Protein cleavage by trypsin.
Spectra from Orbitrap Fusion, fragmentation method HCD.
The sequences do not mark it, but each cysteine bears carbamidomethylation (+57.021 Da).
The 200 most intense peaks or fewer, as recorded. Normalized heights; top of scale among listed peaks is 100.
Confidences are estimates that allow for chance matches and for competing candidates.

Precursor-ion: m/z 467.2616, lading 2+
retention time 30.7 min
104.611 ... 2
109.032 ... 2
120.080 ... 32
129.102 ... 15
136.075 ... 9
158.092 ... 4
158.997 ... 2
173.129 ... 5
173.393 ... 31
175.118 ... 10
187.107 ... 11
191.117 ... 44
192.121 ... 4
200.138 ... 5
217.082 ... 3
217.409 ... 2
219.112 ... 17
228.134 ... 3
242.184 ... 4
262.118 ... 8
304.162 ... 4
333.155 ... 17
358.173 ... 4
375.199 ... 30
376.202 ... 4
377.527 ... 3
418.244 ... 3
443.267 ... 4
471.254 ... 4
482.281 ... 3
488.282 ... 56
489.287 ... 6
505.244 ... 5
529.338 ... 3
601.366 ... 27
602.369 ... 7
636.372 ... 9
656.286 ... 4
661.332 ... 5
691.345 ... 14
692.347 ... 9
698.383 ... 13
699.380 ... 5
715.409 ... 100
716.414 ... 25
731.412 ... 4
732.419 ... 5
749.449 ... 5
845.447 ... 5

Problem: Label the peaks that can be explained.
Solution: 175.118 [y1 +R], 304.162 [y2 +E], 375.199 [y3 +A], 488.282 [y4 +L], 601.366 [y5 +L], 715.409 [y6 +N], 219.112 [b2 +AF], 333.155 [b3 +N], 158.092 [y1-NH3], 358.173 [y3-NH3], 471.254 [y4-NH3], 698.383 [y6-NH3], 845.447 [y7-NH3], 191.117 [a2], 200.138 [int(NL-CO)], 228.134 [int(NL)], 262.118 [int(FN)], 120.080 [imm(F)], 192.121 [a2 isotope], 376.202 [y3 isotope], 489.287 [y4 isotope], 602.369 [y5 isotope], 699.380 [y6-NH3 isotope], 716.414 [y6 isotope]

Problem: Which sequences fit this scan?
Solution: AFNLLAER
How sure: very strong, 99%

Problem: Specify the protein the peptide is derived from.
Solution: Chromosome partition protein Smc (smc4, A0A0D8FQF5), residues 13 to 20.

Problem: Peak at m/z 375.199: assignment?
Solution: m/z 375.199, ion y3, the last 3 residues (AER), charge 1+.